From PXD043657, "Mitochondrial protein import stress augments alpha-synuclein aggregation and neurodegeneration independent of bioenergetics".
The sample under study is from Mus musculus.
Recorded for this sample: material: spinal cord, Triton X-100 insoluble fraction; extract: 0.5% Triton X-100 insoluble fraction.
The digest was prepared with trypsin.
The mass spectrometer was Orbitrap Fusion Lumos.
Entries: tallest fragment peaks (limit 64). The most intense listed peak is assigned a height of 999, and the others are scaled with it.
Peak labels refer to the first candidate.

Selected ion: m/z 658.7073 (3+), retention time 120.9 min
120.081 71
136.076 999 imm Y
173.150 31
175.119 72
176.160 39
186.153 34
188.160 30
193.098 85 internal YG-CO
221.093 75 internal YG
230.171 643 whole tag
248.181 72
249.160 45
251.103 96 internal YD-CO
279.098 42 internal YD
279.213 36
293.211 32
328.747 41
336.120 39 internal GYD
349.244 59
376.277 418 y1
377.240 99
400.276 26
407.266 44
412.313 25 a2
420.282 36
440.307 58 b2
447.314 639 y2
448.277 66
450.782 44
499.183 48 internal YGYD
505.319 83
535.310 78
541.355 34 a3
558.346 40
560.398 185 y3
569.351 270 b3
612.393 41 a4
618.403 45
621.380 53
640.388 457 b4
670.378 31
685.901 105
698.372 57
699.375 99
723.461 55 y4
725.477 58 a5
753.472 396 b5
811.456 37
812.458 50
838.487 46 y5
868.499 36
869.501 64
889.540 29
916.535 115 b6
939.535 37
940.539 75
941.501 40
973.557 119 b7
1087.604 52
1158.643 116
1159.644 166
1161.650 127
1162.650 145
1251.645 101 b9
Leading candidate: (tmt)-PLEALYGYDYLAK(tmt) [99%]
Modifications: a TMT 6/10/11-plex tag on the N-terminus and a TMT 6/10/11-plex tag on K13 | Elemental formula: C89[13C]8H146N16[15N]2O25 | Calculated monoisotopic mass: 1973.0916 Da | Precursor mass error: +4.3 ppm | Matched intensity: 67% | Cleavages seen: 11 of 12 | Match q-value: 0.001 | Measured neutral mass: 1973.100 Da